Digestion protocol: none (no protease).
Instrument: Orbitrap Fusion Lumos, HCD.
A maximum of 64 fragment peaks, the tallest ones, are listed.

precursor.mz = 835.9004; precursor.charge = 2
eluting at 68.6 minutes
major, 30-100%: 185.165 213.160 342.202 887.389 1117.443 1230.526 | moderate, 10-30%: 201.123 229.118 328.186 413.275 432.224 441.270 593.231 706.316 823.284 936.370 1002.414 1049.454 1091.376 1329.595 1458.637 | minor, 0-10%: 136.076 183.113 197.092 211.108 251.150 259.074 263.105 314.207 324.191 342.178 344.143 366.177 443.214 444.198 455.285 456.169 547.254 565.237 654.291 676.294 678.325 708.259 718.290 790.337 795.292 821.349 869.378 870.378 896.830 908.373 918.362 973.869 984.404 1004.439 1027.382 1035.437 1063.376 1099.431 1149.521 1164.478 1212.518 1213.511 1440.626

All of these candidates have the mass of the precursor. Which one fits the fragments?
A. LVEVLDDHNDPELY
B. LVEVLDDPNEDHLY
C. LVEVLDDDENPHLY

LVEVLDDPNEDHLY, choice B.

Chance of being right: 99%
Peak identities: 136.08 Imm-Y, 185.17 a_2, 201.12 internal VE-CO, 211.11 internal VE-H2O, 213.16 b_2, 229.12 internal VE, 251.15 internal HL, 314.21 a_3, 324.19 b_3-H2O, 328.19 internal VEV, 342.20 b_3, 344.14 internal LDD, 366.18 internal DHL, 413.28 a_4, 432.22 y_3, 441.27 b_4, 443.21 internal VLDD, 444.20 y_7^2, 456.17 internal DPNE, 547.25 y_4, 593.23 internal PNEDH, 676.29 y_5, 706.32 internal PNEDHL, 790.34 y_6, 869.38 y_7-H2O, 887.39 y_7, 984.40 y_8-H2O, 1002.41 y_8, 1099.43 y_9-H2O, 1117.44 y_9, 1212.52 y_10-H2O, 1213.51 y_10-NH3, 1230.53 y_10, 1329.60 y_11, 1440.63 y_12-H2O, 1458.64 y_12